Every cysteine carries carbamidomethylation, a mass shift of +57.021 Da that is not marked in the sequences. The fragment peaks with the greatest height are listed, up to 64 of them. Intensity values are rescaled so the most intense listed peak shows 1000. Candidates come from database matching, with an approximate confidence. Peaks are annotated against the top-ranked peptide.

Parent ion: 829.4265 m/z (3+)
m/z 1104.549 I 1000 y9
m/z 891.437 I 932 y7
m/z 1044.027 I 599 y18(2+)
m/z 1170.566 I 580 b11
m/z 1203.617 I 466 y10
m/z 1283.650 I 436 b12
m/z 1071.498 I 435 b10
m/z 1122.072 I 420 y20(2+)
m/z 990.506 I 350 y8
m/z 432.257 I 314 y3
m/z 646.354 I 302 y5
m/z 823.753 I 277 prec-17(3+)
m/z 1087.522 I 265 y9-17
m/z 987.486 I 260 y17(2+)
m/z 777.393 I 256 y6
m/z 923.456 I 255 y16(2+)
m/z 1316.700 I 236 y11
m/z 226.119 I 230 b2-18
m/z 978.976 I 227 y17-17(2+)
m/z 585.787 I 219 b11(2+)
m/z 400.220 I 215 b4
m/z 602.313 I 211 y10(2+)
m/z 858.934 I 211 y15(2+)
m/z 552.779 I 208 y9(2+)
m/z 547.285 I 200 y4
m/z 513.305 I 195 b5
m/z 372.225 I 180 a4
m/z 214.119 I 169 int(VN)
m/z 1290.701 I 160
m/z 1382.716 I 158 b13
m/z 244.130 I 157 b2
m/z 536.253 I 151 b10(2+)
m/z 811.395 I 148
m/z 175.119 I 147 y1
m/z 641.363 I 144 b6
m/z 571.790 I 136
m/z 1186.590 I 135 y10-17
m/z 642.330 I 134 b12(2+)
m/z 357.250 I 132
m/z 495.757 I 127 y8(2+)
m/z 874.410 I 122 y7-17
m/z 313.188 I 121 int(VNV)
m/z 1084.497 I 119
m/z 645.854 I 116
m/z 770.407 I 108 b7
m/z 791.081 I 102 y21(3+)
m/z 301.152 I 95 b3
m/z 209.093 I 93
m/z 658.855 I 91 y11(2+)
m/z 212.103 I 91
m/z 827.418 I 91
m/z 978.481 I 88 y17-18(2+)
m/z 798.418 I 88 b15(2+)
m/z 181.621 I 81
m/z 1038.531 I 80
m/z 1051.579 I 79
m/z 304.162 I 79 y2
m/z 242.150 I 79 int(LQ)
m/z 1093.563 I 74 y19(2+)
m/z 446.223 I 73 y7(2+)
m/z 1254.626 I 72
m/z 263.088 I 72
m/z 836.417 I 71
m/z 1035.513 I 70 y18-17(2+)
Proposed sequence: DKGVLQEGEDVLVNVNMVDKER
Confidence: almost certain, 99%
Formula: C104H176N30O38S
Monoisotopic mass: 2485.2483 Da
Error: +3.8 ppm
Backbone bonds with an ion: 19 of 21
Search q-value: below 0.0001
Neutral mass: 2485.258 Da
Order not shown by the fragments: G8-D10

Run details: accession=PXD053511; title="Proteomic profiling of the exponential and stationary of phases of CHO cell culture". Organism: Cricetulus griseus. The sample: strain: CHO-K1GS (non-antibody producing); material: cell pellet; medium: CD FortiCHO with 4 mM L-glutamine; treatment: cycloheximide before harvest; dose: 100 µg/ml for 5 min; time: 96 h (exponential phase). The proteins had been digested by trypsin. Instrument and fragmentation method: Orbitrap Eclipse, HCD.